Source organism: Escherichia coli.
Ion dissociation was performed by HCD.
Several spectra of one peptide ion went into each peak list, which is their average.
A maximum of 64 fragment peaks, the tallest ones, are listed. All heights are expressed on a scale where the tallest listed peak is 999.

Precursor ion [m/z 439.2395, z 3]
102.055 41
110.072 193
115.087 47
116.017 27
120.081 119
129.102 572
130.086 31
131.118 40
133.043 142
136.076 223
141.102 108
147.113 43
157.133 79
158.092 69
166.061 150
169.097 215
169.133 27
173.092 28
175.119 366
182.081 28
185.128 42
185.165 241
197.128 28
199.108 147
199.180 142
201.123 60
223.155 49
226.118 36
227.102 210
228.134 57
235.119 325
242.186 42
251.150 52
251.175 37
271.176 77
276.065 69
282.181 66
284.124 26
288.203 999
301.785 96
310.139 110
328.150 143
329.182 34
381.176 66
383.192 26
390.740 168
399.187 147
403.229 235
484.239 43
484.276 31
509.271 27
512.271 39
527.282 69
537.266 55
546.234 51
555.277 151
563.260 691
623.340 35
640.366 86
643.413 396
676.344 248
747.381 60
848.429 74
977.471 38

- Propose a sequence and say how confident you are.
  IKPETALC[Carbamidomethyl]DLR (prob. 0.98)

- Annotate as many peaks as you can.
  102.055: imm E; 133.043: imm C(cam); 158.092: y1-NH3; 175.119: y1; 242.186: b2; 271.176: y2-NH3; 288.203: y2; 310.139: internal PET-H2O; 328.150: internal PET; 399.187: internal PETA; 403.229: y3; 512.271: internal PETAL; 546.234: y4-NH3; 563.260: y4; 623.340: b6-NH3; 640.366: b6; 676.344: y5; 747.381: y6; 848.429: y7; 977.471: y8